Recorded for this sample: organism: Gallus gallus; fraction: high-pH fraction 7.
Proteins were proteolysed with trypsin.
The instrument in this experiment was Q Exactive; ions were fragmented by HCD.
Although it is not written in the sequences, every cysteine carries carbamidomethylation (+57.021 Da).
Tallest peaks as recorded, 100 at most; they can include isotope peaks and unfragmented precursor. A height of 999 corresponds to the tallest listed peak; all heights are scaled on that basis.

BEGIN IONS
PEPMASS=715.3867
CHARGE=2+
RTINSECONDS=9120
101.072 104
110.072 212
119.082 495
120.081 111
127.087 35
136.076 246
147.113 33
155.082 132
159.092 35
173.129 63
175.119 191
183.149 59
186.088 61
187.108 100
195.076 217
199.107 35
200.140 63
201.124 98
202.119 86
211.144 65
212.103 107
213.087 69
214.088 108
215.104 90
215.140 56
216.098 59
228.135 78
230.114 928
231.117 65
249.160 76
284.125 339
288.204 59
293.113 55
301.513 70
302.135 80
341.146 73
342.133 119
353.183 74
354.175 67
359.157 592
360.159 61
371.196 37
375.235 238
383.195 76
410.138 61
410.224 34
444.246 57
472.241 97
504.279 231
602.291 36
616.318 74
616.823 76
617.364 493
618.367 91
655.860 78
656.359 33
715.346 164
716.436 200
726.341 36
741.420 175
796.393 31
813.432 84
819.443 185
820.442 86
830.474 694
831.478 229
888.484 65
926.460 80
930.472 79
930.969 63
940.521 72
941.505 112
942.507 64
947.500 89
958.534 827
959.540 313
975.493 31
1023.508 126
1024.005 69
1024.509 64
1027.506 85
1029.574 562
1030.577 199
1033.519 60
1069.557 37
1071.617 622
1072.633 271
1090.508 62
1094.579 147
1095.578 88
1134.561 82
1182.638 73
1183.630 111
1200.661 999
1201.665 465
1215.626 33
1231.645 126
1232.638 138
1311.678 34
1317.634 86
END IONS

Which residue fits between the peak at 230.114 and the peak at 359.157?
They sit 129.043 apart, and that matches glutamate (E) (residue mass 129.043).

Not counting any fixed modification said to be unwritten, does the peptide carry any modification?
No modification to report.

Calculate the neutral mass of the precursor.
Subtract 1.00728 from the m/z and multiply the result by 2: 1428.759 Da.

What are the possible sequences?
TQELQNVLESLR, 99%

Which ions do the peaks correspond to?
  1200.661 y10
  230.114 b2
  958.534 y8
  830.474 y7
  1071.617 y9
  359.157 b3
  617.364 y5
  1201.665 y10+i
  959.540 y8+i
  375.235 y3
  504.279 y4
  831.478 y7+i
  175.119 y1
  342.133 b3-NH3
  941.505 y8-NH3
  1183.630 y10-NH3
  212.103 b2-H2O
  101.072 imm(Q)
  201.124 SL internal
  472.241 b4
  618.367 y5+i
  202.119 a2
  655.860 y11-H2O²⁺
  353.183 QEL-H2O internal
  341.146 b3-H2O
  940.521 y8-H2O
  213.087 b2-NH3
  231.117 b2+i
  942.507 y8-NH3+i
  173.129 SL-CO internal
  360.159 b3+i
  288.204 y2
  444.246 a4
  371.196 QEL internal
  656.359 y11-H2O²⁺+i

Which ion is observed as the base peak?
The signal at m/z 1200.661 corresponds to y10, namely the last 10 residues (ELQNVLESLR), charge 1+.

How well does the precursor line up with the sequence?
The calculated m/z is 715.3859, so the error is +1.1 ppm.

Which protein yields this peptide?
Calcium-binding and coiled-coil domain-containing protein 2 (CALCOCO2, A0A8V1AB00, Gallus gallus), residues 230 to 241.

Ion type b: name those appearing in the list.
b2, b3 and b4.